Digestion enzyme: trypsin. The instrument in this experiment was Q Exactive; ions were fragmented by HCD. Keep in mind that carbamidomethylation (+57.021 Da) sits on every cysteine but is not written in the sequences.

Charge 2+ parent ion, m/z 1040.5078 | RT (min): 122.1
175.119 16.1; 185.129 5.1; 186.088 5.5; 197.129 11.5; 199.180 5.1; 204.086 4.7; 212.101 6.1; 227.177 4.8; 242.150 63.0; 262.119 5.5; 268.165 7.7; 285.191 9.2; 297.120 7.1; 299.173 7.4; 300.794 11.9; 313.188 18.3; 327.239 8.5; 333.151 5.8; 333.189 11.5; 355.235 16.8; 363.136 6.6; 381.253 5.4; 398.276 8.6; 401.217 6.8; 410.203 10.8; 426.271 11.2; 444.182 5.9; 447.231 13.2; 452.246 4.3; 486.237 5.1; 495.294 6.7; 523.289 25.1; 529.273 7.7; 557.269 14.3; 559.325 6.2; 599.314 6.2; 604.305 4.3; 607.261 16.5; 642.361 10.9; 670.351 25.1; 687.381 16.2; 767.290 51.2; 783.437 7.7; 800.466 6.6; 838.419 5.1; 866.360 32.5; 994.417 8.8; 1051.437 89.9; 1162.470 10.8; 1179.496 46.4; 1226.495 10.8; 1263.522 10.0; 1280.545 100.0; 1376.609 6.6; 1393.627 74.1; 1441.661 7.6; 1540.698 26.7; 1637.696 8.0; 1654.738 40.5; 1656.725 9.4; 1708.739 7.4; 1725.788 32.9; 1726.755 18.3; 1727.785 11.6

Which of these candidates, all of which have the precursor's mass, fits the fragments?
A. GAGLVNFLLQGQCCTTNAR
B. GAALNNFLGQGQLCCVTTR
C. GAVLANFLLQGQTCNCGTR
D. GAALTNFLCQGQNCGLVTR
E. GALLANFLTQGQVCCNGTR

It is E, GALLANFLTQGQVCCNGTR.

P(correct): 99%
Explained peaks:
y1	175.119
internal-AL	185.129
internal-AN	186.088
internal-LL-CO	199.180
internal-LL	227.177
b3	242.150
internal-NF	262.119
internal-LAN	299.173
a4	327.239
y3	333.189
b4	355.235
a5	398.276
b5	426.271
y4	447.231
b6-NH3	523.289
y5	607.261
b7-NH3	670.351
b7	687.381
y6	767.290
b8-NH3	783.437
b8	800.466
y7	866.360
y8	994.417
y9	1051.437
y10-NH3	1162.470
y10	1179.496
y11-NH3	1263.522
y11	1280.545
y12-NH3	1376.609
y12	1393.627
y13	1540.698
y14	1654.738
y15-NH3	1708.739
y15	1725.788